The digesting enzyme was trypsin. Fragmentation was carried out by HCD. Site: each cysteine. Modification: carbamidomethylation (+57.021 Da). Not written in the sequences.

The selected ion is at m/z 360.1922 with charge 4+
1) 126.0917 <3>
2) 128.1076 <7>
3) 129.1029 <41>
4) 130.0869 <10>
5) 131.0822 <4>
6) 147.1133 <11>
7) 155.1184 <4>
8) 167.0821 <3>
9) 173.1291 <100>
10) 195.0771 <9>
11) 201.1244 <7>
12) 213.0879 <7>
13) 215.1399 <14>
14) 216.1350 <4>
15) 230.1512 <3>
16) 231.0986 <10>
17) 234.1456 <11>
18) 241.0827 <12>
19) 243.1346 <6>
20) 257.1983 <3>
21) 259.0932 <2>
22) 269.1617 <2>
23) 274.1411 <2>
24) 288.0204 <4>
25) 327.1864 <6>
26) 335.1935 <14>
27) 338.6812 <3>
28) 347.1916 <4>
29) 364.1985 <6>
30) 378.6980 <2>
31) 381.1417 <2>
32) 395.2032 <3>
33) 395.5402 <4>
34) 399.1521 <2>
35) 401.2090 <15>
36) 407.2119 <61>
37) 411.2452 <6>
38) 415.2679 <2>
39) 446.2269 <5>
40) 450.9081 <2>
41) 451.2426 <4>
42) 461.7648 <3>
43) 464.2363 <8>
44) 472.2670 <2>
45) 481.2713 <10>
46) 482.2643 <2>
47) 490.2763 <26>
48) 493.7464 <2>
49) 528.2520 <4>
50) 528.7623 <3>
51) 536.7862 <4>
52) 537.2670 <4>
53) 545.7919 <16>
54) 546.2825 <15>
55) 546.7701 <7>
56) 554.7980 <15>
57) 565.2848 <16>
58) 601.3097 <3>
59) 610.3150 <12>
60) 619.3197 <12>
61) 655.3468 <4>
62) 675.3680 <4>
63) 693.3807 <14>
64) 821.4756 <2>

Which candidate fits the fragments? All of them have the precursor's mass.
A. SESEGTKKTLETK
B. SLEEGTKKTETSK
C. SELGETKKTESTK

(B)
Matching the b and y ions to the spectrum gives 2 for A, 16 for B and 11 for C.

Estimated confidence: secure, 99%
What each peak is: {"y1-18": 129.10, "y1-17": 130.09, "y1": 147.11, "a2": 173.13, "b2": 201.12, "internal TE-18": 213.09, "internal LE-28": 215.14, "y2-18": 216.14, "internal TK": 230.15, "internal TE": 231.10, "y2": 234.15, "internal EE-18": 241.08, "internal LE": 243.13, "internal KK": 257.20, "internal EE": 259.09, "y5-18^2": 274.14, "y9^3": 327.19, "y3": 335.19, "y6-17^2": 338.68, "y6^2": 347.19, "y7^2": 411.25, "internal GTKK": 415.27, "y4-18": 446.23, "y12^3": 450.91, "y8^2": 461.76, "y4": 464.24, "y9-18^2": 481.27, "y9^2": 490.28, "y10-18^2": 545.79, "y10-17^2": 546.28, "y10^2": 554.80, "y5": 565.28, "y11-18^2": 610.32, "y11^2": 619.32, "y6-18": 675.37, "y6": 693.38, "y7": 821.48}